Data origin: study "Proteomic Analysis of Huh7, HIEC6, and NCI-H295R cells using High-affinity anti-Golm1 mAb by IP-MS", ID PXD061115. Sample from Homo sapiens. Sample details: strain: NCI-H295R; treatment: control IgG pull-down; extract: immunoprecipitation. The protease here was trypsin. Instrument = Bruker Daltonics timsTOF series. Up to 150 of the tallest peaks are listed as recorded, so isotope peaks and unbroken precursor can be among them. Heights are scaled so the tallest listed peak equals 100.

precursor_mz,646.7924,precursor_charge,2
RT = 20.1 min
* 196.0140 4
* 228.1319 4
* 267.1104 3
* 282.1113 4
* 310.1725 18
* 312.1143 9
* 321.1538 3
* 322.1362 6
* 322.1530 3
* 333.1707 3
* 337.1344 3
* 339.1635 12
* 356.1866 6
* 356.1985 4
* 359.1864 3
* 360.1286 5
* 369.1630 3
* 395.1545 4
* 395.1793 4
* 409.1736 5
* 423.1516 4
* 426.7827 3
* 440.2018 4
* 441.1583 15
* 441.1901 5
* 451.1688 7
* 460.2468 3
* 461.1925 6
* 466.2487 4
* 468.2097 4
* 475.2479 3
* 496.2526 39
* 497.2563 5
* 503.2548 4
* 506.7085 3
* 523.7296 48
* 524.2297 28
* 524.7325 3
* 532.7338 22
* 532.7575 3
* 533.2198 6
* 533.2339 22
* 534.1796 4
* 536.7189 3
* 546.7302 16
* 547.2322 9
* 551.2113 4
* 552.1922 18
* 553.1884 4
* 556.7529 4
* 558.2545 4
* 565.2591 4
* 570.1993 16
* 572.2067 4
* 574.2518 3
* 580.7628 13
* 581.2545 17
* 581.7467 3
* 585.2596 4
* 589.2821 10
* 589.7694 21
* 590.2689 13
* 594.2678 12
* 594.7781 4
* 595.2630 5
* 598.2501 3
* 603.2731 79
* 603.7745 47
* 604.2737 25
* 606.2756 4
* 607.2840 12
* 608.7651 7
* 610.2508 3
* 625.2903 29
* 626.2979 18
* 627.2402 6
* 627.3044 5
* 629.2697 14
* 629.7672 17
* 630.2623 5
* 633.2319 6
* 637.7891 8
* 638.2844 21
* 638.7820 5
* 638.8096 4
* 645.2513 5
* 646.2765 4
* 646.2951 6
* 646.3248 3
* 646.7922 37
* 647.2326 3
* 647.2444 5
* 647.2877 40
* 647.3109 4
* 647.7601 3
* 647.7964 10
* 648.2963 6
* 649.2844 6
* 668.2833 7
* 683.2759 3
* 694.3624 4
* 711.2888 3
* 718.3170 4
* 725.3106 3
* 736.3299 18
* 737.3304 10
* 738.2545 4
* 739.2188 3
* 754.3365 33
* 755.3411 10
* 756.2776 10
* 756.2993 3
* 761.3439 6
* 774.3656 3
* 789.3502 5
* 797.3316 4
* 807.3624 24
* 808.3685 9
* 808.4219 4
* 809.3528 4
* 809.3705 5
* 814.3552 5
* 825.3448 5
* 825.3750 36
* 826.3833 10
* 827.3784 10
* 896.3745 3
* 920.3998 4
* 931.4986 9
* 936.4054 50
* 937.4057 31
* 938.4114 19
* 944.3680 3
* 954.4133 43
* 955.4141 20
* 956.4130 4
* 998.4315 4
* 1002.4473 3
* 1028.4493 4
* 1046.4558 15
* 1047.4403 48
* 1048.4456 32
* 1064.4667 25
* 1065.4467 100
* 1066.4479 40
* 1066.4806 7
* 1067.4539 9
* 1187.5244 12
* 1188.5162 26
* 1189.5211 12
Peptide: NLQ[Ammonia-loss]EAEEWYK
How sure: 0.75
Measured neutral mass: 1291.570 Da
Peak assignments: b2 228.1319, y2 310.1725, b3-H2O 321.1538, b3-NH3 322.1362, b3 339.1635, y5-NH3²⁺ 369.1630, internal-Q[Ammonia-loss]EAE 441.1583, b4 468.2097, y3 496.2526, y3 iso1 497.2563, y8²⁺ 533.2339, y9-H2O²⁺ 580.7628, y9-NH3²⁺ 581.2545, y9²⁺ 589.7694, y9²⁺ iso1 590.2689, y4-H2O 607.2840, y4 625.2903, y4 iso1 626.2979, y4 iso2 627.3044, precursor-H2O²⁺ 637.7891, precursor-NH3²⁺ 638.2844, precursor-NH3²⁺ iso1 638.7820, precursor²⁺ 646.7922, precursor²⁺ iso1 647.2877, b6 668.2833, y5-H2O 736.3299, y5-H2O iso1 737.3304, y5 754.3365, y5 iso1 755.3411, b7 797.3316, y6-H2O 807.3624, y6-H2O iso1 808.3685, y6-H2O iso2 809.3705, y6 825.3750, y6 iso1 826.3833, y7-H2O 936.4054, y7-H2O iso1 937.4057, y7-H2O iso2 938.4114, y7 954.4133, y7 iso1 955.4141, y7 iso2 956.4130, y8-H2O 1047.4403, y8-H2O iso1 1048.4456, y8 1065.4467, y8 iso1 1066.4479, y8 iso2 1067.4539